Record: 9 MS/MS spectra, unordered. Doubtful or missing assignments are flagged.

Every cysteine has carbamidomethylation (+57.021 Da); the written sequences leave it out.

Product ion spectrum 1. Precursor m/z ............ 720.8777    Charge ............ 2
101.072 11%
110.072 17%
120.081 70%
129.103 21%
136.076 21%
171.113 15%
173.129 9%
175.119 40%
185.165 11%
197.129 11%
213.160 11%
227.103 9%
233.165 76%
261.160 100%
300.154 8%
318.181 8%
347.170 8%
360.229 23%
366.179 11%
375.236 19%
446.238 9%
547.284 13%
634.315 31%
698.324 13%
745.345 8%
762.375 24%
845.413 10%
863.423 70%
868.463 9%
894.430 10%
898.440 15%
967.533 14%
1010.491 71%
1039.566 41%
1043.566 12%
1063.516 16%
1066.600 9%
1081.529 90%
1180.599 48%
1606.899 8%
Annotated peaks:
261.160,b2
1081.529,y10
233.165,a2
1010.491,y9
120.081,imm. F
863.423,y8
1180.599,y11
175.119,y1
634.315,y6
762.375,y7
360.229,b3
375.236,y3
1063.516,y10-18
171.113,int(VA)
547.284,y5
101.072,imm. Q
185.165,int(LV-28)
213.160,int(LV)
845.413,y8-18
745.345,y7-17
318.181,int(VAF)
Putative peptide: FLVAFTQSGDTVR
Certainty: 0.99
Other candidates: none in contention
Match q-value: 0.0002
Protein: Pyruvate kinase (pyk2, A0ABY3Z8J8)
Species: Streptomyces rimosus
Neutral mass: 1439.741 Da

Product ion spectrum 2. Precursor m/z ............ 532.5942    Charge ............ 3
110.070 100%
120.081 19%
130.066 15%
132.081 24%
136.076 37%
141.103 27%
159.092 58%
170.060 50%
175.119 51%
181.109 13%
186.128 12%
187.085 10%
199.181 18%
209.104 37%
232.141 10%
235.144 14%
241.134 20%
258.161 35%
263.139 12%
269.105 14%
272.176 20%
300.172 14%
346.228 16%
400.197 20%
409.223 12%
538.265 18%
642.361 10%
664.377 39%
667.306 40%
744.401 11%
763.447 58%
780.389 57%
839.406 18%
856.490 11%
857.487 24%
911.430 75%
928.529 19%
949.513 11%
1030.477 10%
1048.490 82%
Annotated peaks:
110.070,imm. H
1048.490,y8
911.430,y7
159.092,imm. W
780.389,y6
175.119,y1
667.306,y5
136.076,imm. Y
258.161,a2
400.197,int(YVH)
538.265,y4
235.144,int(VY-28)
269.105,int(HM)
263.139,int(VY)
409.223,y3
1030.477,y8-18
Putative peptide: WVYVHMIEEYAR
Certainty: 0.99
Other candidates: none in contention
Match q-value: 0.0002
Protein: DinB superfamily protein (SRIMR7_34780, A0ABY3ZBS5)
Species: Streptomyces rimosus
Neutral mass: 1594.761 Da

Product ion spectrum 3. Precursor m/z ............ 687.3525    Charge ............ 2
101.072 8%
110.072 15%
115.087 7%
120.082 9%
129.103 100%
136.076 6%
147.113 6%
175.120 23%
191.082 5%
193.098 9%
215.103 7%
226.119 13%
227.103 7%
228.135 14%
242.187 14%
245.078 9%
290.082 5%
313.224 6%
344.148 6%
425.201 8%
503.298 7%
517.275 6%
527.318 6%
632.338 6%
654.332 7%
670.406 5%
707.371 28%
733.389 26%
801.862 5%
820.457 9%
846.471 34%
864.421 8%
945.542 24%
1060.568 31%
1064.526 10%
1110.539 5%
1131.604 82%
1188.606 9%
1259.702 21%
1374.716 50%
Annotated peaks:
707.371,y6
175.120,y1
1064.526,y9
820.457,y7
193.098,b2-18
425.201,b4
101.072,imm. Q
Putative peptide: (pyro)-QVVDEISESTKR
Certainty: 0.90
Other candidates: none in contention
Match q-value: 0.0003
Protein: Bacterial regulatory protein, LuxR family (SRIMR7_41455, A0ABY3ZE89)
Species: Streptomyces rimosus
Neutral mass: 1372.690 Da

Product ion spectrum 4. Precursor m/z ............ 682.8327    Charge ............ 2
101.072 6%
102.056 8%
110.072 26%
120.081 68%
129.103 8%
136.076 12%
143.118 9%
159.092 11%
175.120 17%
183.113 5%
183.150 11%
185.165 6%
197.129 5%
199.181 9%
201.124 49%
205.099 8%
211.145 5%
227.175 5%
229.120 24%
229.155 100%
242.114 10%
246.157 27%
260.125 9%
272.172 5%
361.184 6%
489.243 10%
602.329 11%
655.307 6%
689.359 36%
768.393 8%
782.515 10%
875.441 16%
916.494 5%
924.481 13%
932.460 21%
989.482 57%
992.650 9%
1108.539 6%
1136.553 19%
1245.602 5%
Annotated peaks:
120.081,imm. F
989.482,y9
201.124,a2
689.359,y6
246.157,y2
229.120,b2
932.460,y8
1136.553,y10
175.120,y1
875.441,y7
159.092,imm. W
602.329,y5
489.243,y4
205.099,int(FG)
361.184,y3
101.072,imm. Q
Putative peptide: DLFGGWSLQDAR
Certainty: 0.99
Other candidates: none in contention
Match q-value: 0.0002
Protein: Glutamate--cysteine ligase (SRIMR7_06365, A0ABY3YVT5)
Species: Streptomyces rimosus
Neutral mass: 1363.651 Da

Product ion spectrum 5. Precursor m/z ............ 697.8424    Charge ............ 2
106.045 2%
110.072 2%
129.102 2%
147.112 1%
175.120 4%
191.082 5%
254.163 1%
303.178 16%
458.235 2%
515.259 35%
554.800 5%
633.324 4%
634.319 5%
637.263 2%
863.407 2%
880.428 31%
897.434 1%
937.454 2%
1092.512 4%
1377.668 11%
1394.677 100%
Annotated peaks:
1394.677,precursor
515.259,y5
880.428,b8
303.178,y3
1092.512,b10
175.120,y1
863.407,b8-17
110.072,imm. H
937.454,y9
458.235,b4
Putative peptide: TRAEHGLDPDAGR
Certainty: 0.90
Other candidates: none in contention
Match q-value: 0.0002
Protein: Linear gramicidin synthase subunit B (lgrB1, A0ABY3YSQ8)
Species: Streptomyces rimosus
Neutral mass: 1393.670 Da

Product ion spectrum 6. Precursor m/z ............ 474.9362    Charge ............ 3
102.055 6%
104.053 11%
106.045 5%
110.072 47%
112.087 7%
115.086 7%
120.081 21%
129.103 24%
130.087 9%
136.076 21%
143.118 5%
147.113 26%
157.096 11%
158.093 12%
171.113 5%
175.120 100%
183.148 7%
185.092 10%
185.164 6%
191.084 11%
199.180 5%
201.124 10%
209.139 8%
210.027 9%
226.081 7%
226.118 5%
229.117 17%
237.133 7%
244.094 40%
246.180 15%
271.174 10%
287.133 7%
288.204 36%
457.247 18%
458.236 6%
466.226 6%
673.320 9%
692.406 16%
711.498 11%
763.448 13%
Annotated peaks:
110.072,imm. H
147.113,y1
129.103,y1-18
120.081,imm. F
104.053,imm. M
130.087,y1-17
183.148,a2
Putative peptide: LPLHTMFVSHLK
Certainty: 0.60
Other candidates: none in contention
Neutral mass: 1421.787 Da

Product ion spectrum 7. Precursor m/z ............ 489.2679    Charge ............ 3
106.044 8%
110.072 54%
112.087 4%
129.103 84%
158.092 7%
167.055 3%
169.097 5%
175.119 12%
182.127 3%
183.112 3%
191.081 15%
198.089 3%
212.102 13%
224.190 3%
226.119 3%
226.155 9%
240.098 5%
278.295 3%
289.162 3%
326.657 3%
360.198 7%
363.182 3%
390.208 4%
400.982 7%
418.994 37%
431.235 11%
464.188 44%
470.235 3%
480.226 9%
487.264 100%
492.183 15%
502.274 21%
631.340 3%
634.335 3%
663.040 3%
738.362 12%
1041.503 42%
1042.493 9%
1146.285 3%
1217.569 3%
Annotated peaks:
1041.503,y11
502.274,y6
175.119,y1
431.235,y5
360.198,y4
158.092,y1-17
112.087,imm. R-17
182.127,b2-18
183.112,b2-17
289.162,y3
Putative peptide: KAPKPGEQQAAAGGR
Certainty: 0.90
Other candidates: none in contention
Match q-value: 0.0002
Protein: DUF3040 domain-containing protein (SRIMR7_30550, A0ABY3Z873)
Species: Streptomyces rimosus
Neutral mass: 1464.782 Da

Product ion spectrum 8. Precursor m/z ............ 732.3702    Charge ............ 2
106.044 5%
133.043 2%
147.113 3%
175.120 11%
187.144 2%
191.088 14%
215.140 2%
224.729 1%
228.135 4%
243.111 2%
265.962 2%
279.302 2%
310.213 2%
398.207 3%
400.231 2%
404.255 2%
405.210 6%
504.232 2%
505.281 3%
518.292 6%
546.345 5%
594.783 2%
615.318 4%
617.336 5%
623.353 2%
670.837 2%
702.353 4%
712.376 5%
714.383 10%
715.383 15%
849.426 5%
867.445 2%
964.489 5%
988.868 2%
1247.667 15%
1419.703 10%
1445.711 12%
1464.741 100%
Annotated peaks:
1247.667,y12
175.120,y1
849.426,b7
712.376,y8
615.318,b5
Putative peptide: TDRLEHPGAPSGAR
Certainty: 0.90
Other candidates: none in contention
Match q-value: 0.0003
Protein: Enhanced serine sensitivity protein SseB (SRIMR7_11900, A0ABY3YY25)
Species: Streptomyces rimosus
Neutral mass: 1462.726 Da

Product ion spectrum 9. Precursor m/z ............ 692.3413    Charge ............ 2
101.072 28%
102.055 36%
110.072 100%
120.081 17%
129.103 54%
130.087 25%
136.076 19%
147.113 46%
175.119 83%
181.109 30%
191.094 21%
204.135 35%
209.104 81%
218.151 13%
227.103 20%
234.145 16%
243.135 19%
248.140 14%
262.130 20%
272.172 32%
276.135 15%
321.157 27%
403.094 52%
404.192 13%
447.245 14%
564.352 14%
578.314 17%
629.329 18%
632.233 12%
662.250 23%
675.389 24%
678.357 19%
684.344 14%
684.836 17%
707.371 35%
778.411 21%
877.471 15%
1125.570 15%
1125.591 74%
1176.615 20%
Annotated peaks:
110.072,imm. H
1125.591,y11
129.103,y1-18
147.113,y1
102.055,a1
204.135,y2
130.087,y1-17
578.314,y6
Putative peptide: (ac)-SEPEAHITTTAGK
Certainty: 0.90
Other candidates: none in contention
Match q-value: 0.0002
Protein: Propionyl-CoA carboxylase beta chain 5 (accD2, A0ABY3Z0A5)
Species: Streptomyces rimosus
Neutral mass: 1382.668 Da

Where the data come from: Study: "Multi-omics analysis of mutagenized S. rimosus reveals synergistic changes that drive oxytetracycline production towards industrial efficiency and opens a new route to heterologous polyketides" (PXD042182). Organism(s): Streptomyces rimosus subsp. rimosus. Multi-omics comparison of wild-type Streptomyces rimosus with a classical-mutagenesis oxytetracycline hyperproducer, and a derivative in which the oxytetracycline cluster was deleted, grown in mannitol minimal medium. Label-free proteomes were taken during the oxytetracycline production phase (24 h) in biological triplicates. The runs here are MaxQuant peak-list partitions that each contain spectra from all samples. Enzyme: trypsin. The peptides were measured on Q Exactive HF. Fragment peaks have been charge-reduced to 1+ wherever their charge could be determined.